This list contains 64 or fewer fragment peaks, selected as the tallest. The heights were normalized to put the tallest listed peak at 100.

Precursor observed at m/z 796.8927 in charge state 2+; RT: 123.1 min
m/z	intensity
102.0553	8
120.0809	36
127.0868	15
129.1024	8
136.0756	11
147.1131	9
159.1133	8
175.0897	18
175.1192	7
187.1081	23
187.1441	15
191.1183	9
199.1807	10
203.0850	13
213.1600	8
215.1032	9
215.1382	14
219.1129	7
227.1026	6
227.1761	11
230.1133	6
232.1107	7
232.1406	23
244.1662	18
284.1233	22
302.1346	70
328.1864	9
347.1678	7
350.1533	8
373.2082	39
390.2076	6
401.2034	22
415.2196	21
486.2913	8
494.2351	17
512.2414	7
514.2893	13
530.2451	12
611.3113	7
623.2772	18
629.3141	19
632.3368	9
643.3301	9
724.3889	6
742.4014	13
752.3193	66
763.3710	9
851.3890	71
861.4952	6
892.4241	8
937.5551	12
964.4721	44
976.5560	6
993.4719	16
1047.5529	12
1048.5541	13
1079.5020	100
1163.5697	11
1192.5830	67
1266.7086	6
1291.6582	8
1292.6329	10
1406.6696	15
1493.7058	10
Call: VSDVLDLVEEFDGR [99%]
PTMs: none
Elemental formula: C69H109N17O26
Monoisotopic mass: 1591.7730 Da
Intensity explained: 70%
Order not shown by the fragments: none
Fragment annotation: 102.06 -> imm. E; 120.08 -> imm. F; 159.11 -> a2; 175.12 -> y1; 187.11 -> b2; 213.16 -> internal-VL; 215.10 -> internal-DV; 232.14 -> y2; 284.12 -> b3-H2O; 302.13 -> b3; 328.19 -> internal-DVL; 347.17 -> y3; 373.21 -> a4; 401.20 -> b4; 415.22 -> internal-SDVL; 486.29 -> a5; 494.24 -> y4; 514.29 -> b5; 623.28 -> y5; 629.31 -> b6; 724.39 -> b7-H2O; 742.40 -> b7; 752.32 -> y6; 851.39 -> y7; 964.47 -> y8; 1079.50 -> y9; 1192.58 -> y10; 1291.66 -> y11; 1406.67 -> y12; 1493.71 -> y13

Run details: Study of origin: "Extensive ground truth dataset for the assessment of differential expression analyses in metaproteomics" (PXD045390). Protease: trypsin. The instrument was Orbitrap Exploris 480, and the fragmentation method was HCD.